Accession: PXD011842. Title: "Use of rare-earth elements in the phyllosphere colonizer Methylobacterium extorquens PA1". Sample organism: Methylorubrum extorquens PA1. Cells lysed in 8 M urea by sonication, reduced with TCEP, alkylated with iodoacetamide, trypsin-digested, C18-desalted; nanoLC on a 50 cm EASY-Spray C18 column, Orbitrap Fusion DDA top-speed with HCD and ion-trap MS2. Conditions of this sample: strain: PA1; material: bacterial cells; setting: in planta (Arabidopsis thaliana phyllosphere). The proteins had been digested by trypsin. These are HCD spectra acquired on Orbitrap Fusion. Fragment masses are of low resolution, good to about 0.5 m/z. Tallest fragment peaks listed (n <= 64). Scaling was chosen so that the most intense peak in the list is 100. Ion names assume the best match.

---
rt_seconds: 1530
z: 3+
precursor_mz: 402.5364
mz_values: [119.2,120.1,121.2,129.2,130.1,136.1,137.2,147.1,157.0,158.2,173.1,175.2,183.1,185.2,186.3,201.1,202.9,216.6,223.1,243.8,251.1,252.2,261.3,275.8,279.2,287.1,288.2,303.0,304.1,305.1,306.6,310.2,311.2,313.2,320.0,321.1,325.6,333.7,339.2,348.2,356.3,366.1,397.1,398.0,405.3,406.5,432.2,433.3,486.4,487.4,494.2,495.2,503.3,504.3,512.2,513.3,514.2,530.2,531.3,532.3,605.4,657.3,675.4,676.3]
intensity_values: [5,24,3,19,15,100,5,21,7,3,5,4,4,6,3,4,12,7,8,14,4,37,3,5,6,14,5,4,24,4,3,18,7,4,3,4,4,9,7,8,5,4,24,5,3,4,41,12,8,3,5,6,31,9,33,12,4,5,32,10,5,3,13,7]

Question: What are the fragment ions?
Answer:
- y1, 147.1
- y2, 310.2
- y3, 397.1
- y4, 512.2
- y5, 675.4
- b2, 304.1
- b3, 432.2
- b4, 531.3
- b6²⁺, 405.3
- y1-H2O, 129.2
- b2-NH3, 287.1
- imm. F, 120.1
- imm. Y, 136.1
- y3 iso1, 398.0
- b3 iso1, 433.3
- y4 iso1, 513.3
- b4 iso1, 532.3

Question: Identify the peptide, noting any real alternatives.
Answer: FRQVYDSYK
Match probability: 0.98

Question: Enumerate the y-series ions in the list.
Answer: y1, y2, y3, y4 and y5.